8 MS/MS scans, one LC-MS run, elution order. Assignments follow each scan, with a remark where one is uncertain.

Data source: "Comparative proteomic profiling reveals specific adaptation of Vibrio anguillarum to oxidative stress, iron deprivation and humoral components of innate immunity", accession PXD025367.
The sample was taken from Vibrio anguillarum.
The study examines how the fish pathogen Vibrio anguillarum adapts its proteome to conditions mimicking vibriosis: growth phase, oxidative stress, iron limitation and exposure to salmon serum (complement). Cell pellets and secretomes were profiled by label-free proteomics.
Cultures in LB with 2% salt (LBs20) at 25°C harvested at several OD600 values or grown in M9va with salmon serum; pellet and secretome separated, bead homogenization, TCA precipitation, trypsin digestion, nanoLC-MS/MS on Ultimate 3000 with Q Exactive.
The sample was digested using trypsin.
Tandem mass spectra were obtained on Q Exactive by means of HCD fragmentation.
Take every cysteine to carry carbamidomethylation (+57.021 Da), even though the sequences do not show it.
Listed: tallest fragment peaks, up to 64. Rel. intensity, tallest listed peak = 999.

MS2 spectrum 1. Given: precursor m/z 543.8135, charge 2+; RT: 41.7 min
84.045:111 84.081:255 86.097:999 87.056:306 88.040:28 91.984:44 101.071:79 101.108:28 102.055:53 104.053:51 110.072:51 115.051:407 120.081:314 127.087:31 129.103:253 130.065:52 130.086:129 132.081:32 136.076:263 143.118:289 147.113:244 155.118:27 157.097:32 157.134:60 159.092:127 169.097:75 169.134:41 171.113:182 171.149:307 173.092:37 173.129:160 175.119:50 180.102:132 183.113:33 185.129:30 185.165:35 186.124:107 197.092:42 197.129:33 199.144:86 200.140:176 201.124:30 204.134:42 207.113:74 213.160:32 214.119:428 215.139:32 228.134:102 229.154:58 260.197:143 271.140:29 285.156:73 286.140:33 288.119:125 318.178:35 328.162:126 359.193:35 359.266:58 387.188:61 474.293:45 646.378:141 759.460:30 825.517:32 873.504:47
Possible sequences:
1. [Carbamyl]-AVNITADVLK (85%)
Calculated monoisotopic mass: 1085.6081 Da
Error: +4.0 ppm
Cleavages seen: 8 of 9
Residues whose order the peaks leave open: T5-A6
Marked peaks:
84.045 111 ?
84.081 255 Imm-K-NH3
86.097 999 Imm-L/I
87.056 306 a1+
88.040 28 Imm-D
91.984 44 ?
101.071 79 ?
101.108 28 Imm-K
102.055 53 ?
104.053 51 ?
110.072 51 ?
115.051 407 b1+
120.081 314 ?
127.087 31 ?
129.103 253 y1-H2O+
130.065 52 ?
130.086 129 y1-NH3+
132.081 32 ?
136.076 263 ?
143.118 289 ?
147.113 244 y1+
155.118 27 ?
157.097 32 ?
157.134 60 ?
159.092 127 ?
169.097 75 ?
169.134 41 ?
171.113 182 ?
171.149 307 ?
173.092 37 internal TA
173.129 160 ?
175.119 50 ?
180.102 132 ?
183.113 33 ?
185.129 30 ?
185.165 35 internal VL-CO
186.124 107 a2+
197.092 42 ?
197.129 33 internal IT-H2O
199.144 86 ?
200.140 176 internal NI-CO
201.124 30 ?
204.134 42 ?
207.113 74 ?
213.160 32 internal VL
214.119 428 b2+
215.139 32 internal IT
228.134 102 internal NI
229.154 58 ?
260.197 143 y2+
271.140 29 ?
285.156 73 ?
286.140 33 internal ADV
288.119 125 internal TAD
318.178 35 ?
328.162 126 b3+
359.193 35 ?
359.266 58 y3+
387.188 61 internal TADV
474.293 45 y4+
646.378 141 y6+
759.460 30 y7+
825.517 32 ?
873.504 47 y8+

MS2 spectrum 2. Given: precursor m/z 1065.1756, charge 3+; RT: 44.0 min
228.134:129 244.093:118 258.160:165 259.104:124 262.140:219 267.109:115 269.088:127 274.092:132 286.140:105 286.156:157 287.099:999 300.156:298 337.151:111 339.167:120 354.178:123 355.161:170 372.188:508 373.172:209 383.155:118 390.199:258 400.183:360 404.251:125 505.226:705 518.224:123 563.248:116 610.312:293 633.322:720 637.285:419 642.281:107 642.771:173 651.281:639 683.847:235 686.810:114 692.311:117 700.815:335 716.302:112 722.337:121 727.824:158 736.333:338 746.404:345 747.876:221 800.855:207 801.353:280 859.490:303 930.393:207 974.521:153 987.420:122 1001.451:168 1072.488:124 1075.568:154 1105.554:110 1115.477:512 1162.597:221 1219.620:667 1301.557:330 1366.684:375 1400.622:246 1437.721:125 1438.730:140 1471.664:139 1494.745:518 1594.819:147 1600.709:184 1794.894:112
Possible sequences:
1. N[Deamidated]GNIYTHEGQWVAEVGAFGSTDLLKDQDK (90%)
2. NGN[Deamidated]IYTHEGQWVAEVGAFGSTDLLKDQDK (10%)
Calculated monoisotopic mass: 3192.5000 Da
Error: +1.6 ppm
Cleavages seen: 24 of 28
Residues whose order the peaks leave open: N1-N3, T6-H7, D28-K29
Marked peaks under the best match:
228.134 129 internal NI
244.093 118 internal DQ
258.160 165 internal WV-CO
259.104 124 a3+
262.140 219 y2+
267.109 115 internal HE
269.088 127 b3-H2O+
274.092 132 ?
286.140 105 internal EVG
286.156 157 internal WV
287.099 999 b3+
300.156 298 internal VAE
337.151 111 ?
339.167 120 ?
354.178 123 ?
355.161 170 ?
372.188 508 y3-H2O+
373.172 209 y3-NH3+
383.155 118 b4-NH3+
390.199 258 y3+
400.183 360 b4+
404.251 125 ?
505.226 705 y4+
518.224 123 ?
563.248 116 b5+
610.312 293 y11++
633.322 720 y5+
637.285 419 ?
642.281 107 b11-H2O++
642.771 173 b11-NH3++
651.281 639 b11++
683.847 235 y12++
686.810 114 ?
692.311 117 ?
700.815 335 b12++
716.302 112 ?
722.337 121 ?
727.824 158 b13-NH3++
736.333 338 b13++
746.404 345 y6+
747.876 221 y14++
800.855 207 b14++
801.353 280 b7+
859.490 303 y7+
930.393 207 b8+
974.521 153 y8+
987.420 122 b9+
1001.451 168 ?
1072.488 124 ?
1075.568 154 y9+
1105.554 110 ?
1115.477 512 b10+
1162.597 221 y10+
1219.620 667 y11+
1301.557 330 b11+
1366.684 375 y12+
1400.622 246 b12+
1437.721 125 y13+
1438.730 140 y13+ isotope
1471.664 139 b13+
1494.745 518 y14+
1594.819 147 ?
1600.709 184 b14+
1794.894 112 ?

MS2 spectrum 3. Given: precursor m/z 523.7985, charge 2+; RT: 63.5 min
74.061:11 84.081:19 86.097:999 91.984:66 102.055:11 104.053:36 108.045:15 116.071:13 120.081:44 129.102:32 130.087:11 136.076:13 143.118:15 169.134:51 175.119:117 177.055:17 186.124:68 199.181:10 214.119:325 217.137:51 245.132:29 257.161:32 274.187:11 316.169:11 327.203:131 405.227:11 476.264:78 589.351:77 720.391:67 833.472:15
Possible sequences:
1. [Carbamyl]-GILMIAMVR (85%)
Calculated monoisotopic mass: 1045.5776 Da
Error: +4.6 ppm
Cleavages seen: 7 of 8
Residues whose order the peaks leave open: G1-I2
Marked peaks:
74.061 11 ?
84.081 19 ?
86.097 999 Imm-L/I
91.984 66 ?
102.055 11 ?
104.053 36 Imm-M
108.045 15 ?
116.071 13 ?
120.081 44 ?
129.102 32 ?
130.087 11 ?
136.076 13 ?
143.118 15 ?
169.134 51 ?
175.119 117 y1+
177.055 17 ?
186.124 68 a2+
199.181 10 ?
214.119 325 b2+
217.137 51 internal LM-CO
245.132 29 internal LM
257.161 32 y2-NH3+
274.187 11 y2+
316.169 11 internal MIA
327.203 131 b3+
405.227 11 y3+
476.264 78 y4+
589.351 77 y5+
720.391 67 y6+
833.472 15 y7+

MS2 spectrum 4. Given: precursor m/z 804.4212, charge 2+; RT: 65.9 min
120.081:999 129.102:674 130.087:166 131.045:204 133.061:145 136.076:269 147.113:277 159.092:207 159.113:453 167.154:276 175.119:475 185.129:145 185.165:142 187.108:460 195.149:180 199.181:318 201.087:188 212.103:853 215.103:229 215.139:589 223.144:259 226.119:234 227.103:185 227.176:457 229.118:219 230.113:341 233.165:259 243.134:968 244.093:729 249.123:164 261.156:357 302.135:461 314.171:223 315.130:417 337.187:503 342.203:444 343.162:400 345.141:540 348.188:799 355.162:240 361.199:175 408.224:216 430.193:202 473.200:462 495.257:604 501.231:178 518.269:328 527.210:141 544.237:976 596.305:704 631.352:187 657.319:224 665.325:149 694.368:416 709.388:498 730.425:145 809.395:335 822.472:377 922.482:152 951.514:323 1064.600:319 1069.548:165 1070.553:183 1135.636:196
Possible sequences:
1. [Carbamyl]-SVDQALEILTFSNK (90%)
Calculated monoisotopic mass: 1606.8203 Da
Error: +4.7 ppm
Cleavages seen: 13 of 13
Residues whose order the peaks leave open: none
Marked peaks:
120.081 999 Imm-F
129.102 674 y1-H2O+
130.087 166 y1-NH3+
131.045 204 b1+
133.061 145 ?
136.076 269 ?
147.113 277 y1+
159.092 207 ?
159.113 453 ?
167.154 276 ?
175.119 475 ?
185.129 145 internal AL
185.165 142 ?
187.108 460 internal VD-CO
195.149 180 ?
199.181 318 internal IL-CO
201.087 188 ?
212.103 853 b2-H2O+
215.103 229 internal VD
215.139 589 internal LT
223.144 259 ?
226.119 234 ?
227.103 185 ?
227.176 457 internal IL
229.118 219 ?
230.113 341 b2+
233.165 259 ?
243.134 968 internal LE
244.093 729 internal DQ
249.123 164 internal TF
261.156 357 y2+
302.135 461 ?
314.171 223 internal ALE
315.130 417 internal DQA
337.187 503 ?
342.203 444 ?
343.162 400 internal VDQ
345.141 540 b3+
348.188 799 y3+
355.162 240 ?
361.199 175 ?
408.224 216 ?
430.193 202 ?
473.200 462 b4+
495.257 604 y4+
501.231 178 ?
518.269 328 ?
527.210 141 b5-NH3+
544.237 976 b5+
596.305 704 y5+
631.352 187 ?
657.319 224 b6+
665.325 149 ?
694.368 416 ?
709.388 498 y6+
730.425 145 ?
809.395 335 ?
822.472 377 y7+
922.482 152 ?
951.514 323 y8+
1064.600 319 y9+
1069.548 165 ?
1070.553 183 ?
1135.636 196 y10+

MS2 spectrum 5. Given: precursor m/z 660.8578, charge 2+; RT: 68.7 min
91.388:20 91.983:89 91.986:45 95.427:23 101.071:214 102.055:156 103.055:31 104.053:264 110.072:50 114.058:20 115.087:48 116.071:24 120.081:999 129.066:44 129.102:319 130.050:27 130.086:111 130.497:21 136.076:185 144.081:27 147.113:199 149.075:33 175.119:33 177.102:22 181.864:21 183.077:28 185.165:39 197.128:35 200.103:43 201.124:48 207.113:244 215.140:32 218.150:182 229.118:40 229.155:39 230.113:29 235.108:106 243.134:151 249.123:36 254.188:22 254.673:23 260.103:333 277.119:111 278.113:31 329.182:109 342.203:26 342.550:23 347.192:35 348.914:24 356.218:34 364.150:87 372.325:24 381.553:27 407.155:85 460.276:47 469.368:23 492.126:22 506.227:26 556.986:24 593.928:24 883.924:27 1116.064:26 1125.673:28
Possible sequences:
1. [Carbamyl]-SFEVLELLEAK (90%)
Calculated monoisotopic mass: 1319.6973 Da
Error: +2.8 ppm
Cleavages seen: 7 of 10
Residues whose order the peaks leave open: S1-F2, L5-L7
Marked peaks:
91.388 20 ?
91.983 89 ?
91.986 45 ?
95.427 23 ?
101.071 214 ?
102.055 156 Imm-E
103.055 31 ?
104.053 264 ?
110.072 50 ?
114.058 20 ?
115.087 48 ?
116.071 24 ?
120.081 999 Imm-F
129.066 44 ?
129.102 319 y1-H2O+
130.050 27 ?
130.086 111 y1-NH3+
130.497 21 ?
136.076 185 ?
144.081 27 ?
147.113 199 y1+
149.075 33 ?
175.119 33 ?
177.102 22 ?
181.864 21 ?
183.077 28 ?
185.165 39 ?
197.128 35 ?
200.103 43 ?
201.124 48 y2-NH3+
207.113 244 ?
215.140 32 internal LE-CO
218.150 182 y2+
229.118 40 internal EV
229.155 39 ?
230.113 29 ?
235.108 106 ?
243.134 151 internal LE
249.123 36 internal FE-CO
254.188 22 ?
254.673 23 ?
260.103 333 b2-H2O+
277.119 111 internal FE
278.113 31 b2+
329.182 109 y3-H2O+
342.203 26 internal EVL
342.550 23 ?
347.192 35 y3+
348.914 24 ?
356.218 34 internal LEL
364.150 87 ?
372.325 24 ?
381.553 27 ?
407.155 85 b3+
460.276 47 y4+
469.368 23 ?
492.126 22 ?
506.227 26 b4+
556.986 24 ?
593.928 24 ?
883.924 27 ?
1116.064 26 ?
1125.673 28 ?

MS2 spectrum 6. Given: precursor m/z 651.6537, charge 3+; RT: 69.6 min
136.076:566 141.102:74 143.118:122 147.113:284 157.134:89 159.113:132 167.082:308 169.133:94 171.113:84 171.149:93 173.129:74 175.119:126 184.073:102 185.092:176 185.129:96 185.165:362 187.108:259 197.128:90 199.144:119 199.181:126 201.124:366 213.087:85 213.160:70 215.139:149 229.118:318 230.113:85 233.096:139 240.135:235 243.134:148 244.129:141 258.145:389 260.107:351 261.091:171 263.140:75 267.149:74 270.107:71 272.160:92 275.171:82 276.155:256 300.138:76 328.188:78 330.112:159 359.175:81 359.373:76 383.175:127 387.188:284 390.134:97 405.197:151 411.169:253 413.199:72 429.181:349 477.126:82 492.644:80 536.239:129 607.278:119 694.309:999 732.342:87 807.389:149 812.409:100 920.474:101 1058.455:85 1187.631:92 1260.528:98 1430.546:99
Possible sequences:
1. EMSVMQVVELISAMEEK (99%)
Calculated monoisotopic mass: 1951.9305 Da
Error: +4.5 ppm
Cleavages seen: 9 of 16
Peptide ends: one end was not made by the enzyme
Residues whose order the peaks leave open: E1-M2, S3-E9
Marked peaks:
136.076 566 ?
141.102 74 ?
143.118 122 ?
147.113 284 y1+
157.134 89 ?
159.113 132 ?
167.082 308 ?
169.133 94 ?
171.113 84 ?
171.149 93 ?
173.129 74 ?
175.119 126 ?
184.073 102 ?
185.092 176 ?
185.129 96 ?
185.165 362 ?
187.108 259 ?
197.128 90 ?
199.144 119 ?
199.181 126 ?
201.124 366 ?
213.087 85 ?
213.160 70 ?
215.139 149 ?
229.118 318 ?
230.113 85 ?
233.096 139 a2+
240.135 235 ?
243.134 148 ?
244.129 141 ?
258.145 389 y2-H2O+
260.107 351 y4-NH3++
261.091 171 b2+
263.140 75 ?
267.149 74 ?
270.107 71 ?
272.160 92 internal ISA
275.171 82 ?
276.155 256 y2+
300.138 76 ?
328.188 78 internal VVE
330.112 159 b3-H2O+
359.175 81 internal VMQ
359.373 76 ?
383.175 127 ?
387.188 284 y3-H2O+
390.134 97 internal MEE
405.197 151 y3+
411.169 253 ?
413.199 72 ?
429.181 349 b4-H2O+
477.126 82 ?
492.644 80 ?
536.239 129 y4+
607.278 119 y5+
694.309 999 y6+
732.342 87 ?
807.389 149 y7+
812.409 100 ?
920.474 101 y8+
1058.455 85 ?
1187.631 92 ?
1260.528 98 ?
1430.546 99 ?

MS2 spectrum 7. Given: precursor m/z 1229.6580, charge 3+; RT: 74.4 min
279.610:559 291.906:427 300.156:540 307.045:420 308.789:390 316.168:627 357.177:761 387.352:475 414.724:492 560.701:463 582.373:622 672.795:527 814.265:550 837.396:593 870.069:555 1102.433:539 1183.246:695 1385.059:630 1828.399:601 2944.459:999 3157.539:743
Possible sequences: unidentified

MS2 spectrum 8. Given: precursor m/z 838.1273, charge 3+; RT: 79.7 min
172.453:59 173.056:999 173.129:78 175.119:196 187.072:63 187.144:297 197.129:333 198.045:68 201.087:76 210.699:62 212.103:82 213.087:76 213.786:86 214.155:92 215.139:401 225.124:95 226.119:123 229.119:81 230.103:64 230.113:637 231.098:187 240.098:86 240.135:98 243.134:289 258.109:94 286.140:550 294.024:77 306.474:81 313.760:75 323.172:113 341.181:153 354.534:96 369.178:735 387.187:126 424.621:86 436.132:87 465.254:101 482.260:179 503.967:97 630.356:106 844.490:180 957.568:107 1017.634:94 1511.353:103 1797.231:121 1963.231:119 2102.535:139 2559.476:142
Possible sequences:
1. [Carbamyl]-ELTLEQLEEALDKLTIVVQER (40%)
Marked peaks:
172.453 59 ?
173.056 999 b1+
173.129 78 ?
175.119 196 y1+
187.072 63 ?
187.144 297 ?
197.129 333 ?
198.045 68 ?
201.087 76 ?
210.699 62 ?
212.103 82 ?
213.087 76 ?
213.786 86 ?
214.155 92 ?
215.139 401 ?
225.124 95 ?
226.119 123 ?
229.119 81 ?
230.103 64 ?
230.113 637 ?
231.098 187 ?
240.098 86 ?
240.135 98 ?
243.134 289 ?
258.109 94 ?
286.140 550 b2+
294.024 77 ?
306.474 81 ?
313.760 75 ?
323.172 113 ?
341.181 153 ?
354.534 96 ?
369.178 735 b3-H2O+
387.187 126 b3+
424.621 86 ?
436.132 87 ?
465.254 101 ?
482.260 179 b4-H2O+
503.967 97 ?
630.356 106 y5+
844.490 180 y7+
957.568 107 y8+
1017.634 94 ?
1511.353 103 ?
1797.231 121 ?
1963.231 119 ?
2102.535 139 ?
2559.476 142 ?